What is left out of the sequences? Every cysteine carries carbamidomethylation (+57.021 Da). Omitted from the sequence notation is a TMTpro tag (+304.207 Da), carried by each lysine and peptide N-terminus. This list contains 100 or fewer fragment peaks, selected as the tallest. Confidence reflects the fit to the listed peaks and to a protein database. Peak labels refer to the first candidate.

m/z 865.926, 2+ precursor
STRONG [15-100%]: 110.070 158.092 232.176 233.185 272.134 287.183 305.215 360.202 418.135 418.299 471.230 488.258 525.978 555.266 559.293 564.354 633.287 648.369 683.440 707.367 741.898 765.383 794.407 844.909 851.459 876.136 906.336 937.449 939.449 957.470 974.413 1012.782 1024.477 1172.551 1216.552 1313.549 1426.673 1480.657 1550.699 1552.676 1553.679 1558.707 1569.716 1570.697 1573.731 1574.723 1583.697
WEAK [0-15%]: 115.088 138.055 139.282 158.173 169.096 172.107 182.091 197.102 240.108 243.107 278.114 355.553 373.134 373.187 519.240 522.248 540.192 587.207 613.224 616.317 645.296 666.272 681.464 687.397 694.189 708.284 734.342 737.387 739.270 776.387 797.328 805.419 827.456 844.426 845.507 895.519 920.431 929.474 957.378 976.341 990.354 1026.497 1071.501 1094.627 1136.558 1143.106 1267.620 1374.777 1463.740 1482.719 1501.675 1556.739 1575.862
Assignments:
ion	m/z
y10	1024.477
y12	1313.549
b1	418.299
whole tag	305.215
y3-17	272.134
y9	937.449
b5	957.470
b5-18	939.449
b4	794.407
y4	360.202
y5	488.258
b3	707.367
y6	559.293
y5-17	471.230
b7	1172.551
y1-17	158.092
b4-18	776.387
b12	1556.739
y9-17	920.431
a5	929.474
b6	1071.501
Match: ICESYNTAQAGGR, 99%
Elemental formula: C65[13C]7H116N20[15N]2O25S; Calculated monoisotopic mass: 1729.8378 Da; Explained intensity: 27%; Cleavages seen: 9 of 12; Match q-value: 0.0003; Observed mass: 1729.837 Da; Order not fixed by the main ion series: C2-E3, A10-G12

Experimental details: The sample comes from Homo sapiens. Post-mortem spinal cord tissue from C9orf72 ALS patients treated with the antisense oligonucleotide BIIB078, untreated C9orf72 ALS cases and controls was profiled by global proteomics to assess target engagement and proteome changes. Samples were TMT-multiplexed in two batches, each fractionated offline by high-pH reversed-phase chromatography. The sample: run type: fraction series; material: spinal cord tissue; extract: high-pH reversed-phase peptide fraction; fraction: 62. For digestion, trypsin was used. Peptides were fragmented with HCD and the spectra were recorded on Orbitrap Astral.